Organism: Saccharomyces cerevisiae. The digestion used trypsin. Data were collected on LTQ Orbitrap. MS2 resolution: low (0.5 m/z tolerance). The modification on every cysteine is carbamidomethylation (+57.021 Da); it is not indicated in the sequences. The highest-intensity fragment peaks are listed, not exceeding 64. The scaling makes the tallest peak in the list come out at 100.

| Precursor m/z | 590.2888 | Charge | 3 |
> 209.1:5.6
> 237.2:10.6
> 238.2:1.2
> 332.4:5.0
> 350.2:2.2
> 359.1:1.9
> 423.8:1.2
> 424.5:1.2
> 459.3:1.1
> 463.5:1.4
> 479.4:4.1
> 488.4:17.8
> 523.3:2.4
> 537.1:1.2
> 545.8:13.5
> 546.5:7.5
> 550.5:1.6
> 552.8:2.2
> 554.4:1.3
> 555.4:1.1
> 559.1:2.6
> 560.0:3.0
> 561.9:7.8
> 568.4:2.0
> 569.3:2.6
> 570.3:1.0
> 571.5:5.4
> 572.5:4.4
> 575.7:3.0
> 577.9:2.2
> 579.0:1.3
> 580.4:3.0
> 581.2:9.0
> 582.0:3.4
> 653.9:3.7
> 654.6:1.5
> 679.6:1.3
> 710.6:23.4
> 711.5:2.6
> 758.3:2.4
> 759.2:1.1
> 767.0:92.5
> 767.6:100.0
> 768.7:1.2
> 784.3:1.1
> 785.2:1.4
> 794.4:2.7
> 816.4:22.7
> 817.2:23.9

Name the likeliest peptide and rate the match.
HVIITDDEEEEQRR
Estimated confidence: confident, 99%

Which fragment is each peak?
209.1 a2 | 237.2 b2 | 350.2 b3 | 488.4 y7(2+) | 545.8 y8(2+) | 653.9 y10(2+) | 710.6 y11(2+) | 767.0 y12(2+) | 794.4 b7 | 816.4 y13(2+)

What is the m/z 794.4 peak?
m/z 794.4: b7, the first 7 residues (HVIITDD), charge 1+.